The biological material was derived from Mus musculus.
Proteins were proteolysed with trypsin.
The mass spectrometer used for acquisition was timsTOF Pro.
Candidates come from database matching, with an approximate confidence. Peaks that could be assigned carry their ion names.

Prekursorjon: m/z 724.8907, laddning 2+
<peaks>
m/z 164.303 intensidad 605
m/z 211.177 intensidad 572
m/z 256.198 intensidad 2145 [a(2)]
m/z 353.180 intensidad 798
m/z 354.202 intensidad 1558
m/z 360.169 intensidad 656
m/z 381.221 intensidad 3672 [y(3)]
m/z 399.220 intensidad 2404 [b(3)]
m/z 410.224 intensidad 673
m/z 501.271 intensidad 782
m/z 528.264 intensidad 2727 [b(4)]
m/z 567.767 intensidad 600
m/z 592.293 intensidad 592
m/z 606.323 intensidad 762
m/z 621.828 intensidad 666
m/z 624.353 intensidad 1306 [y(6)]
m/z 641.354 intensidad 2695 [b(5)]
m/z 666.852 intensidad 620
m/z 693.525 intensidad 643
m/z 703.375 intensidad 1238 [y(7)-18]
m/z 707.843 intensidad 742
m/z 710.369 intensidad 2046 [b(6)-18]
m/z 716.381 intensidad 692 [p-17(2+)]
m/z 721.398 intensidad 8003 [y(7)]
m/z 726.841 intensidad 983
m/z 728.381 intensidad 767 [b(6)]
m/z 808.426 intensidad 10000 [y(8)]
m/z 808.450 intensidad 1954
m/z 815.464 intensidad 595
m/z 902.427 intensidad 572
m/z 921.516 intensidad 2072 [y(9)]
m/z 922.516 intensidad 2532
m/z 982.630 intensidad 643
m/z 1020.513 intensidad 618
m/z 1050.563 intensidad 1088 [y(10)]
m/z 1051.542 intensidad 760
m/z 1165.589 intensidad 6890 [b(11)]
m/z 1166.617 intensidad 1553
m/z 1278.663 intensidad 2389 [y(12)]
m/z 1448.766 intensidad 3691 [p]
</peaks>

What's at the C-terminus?
Lysine, i.e. K.

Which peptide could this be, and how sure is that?
(+57.02)-LLDELSPATAPHK (very likely, 85%)

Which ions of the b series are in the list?
b3, b4, b5, b6 and b11.

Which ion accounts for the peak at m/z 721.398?
The identity of the m/z 721.398 peak is y(7): the last 7 residues (PATAPHK), charge 1+.